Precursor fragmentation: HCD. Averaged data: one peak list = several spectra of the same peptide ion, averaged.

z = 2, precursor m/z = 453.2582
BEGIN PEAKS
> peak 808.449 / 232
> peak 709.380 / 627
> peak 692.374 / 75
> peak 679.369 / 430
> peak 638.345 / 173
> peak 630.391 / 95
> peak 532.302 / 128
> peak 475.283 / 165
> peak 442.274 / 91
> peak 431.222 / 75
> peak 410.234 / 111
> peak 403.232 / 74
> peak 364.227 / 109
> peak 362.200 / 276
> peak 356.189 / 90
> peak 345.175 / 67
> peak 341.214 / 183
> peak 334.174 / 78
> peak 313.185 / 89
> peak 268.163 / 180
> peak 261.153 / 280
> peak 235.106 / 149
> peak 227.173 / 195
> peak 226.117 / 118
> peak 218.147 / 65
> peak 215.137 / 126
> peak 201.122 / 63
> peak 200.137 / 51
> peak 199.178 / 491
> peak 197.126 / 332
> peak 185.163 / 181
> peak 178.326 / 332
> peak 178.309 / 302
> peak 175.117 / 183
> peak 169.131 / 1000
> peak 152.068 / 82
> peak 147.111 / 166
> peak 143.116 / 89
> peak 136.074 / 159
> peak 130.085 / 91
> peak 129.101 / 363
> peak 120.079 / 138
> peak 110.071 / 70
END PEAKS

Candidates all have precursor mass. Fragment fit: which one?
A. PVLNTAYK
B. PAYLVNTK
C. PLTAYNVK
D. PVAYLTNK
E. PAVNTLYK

It's D: PVAYLTNK. b and y ions matched to peaks: 4 for A, 3 for B, 2 for C, 10 for D and 4 for E.

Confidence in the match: high
Ion assignments: {"129.101": "y1-H2O", "130.085": "y1-NH3", "136.074": "immonium Y", "147.111": "y1", "169.131": "a2", "197.126": "b2", "215.137": "int. LT", "235.106": "int. AY", "261.153": "y2", "268.163": "b3", "334.174": "int. VAY", "345.175": "y3-NH3", "362.200": "y3", "403.232": "a4", "431.222": "b4", "475.283": "y4", "638.345": "y5", "709.380": "y6", "808.449": "y7"}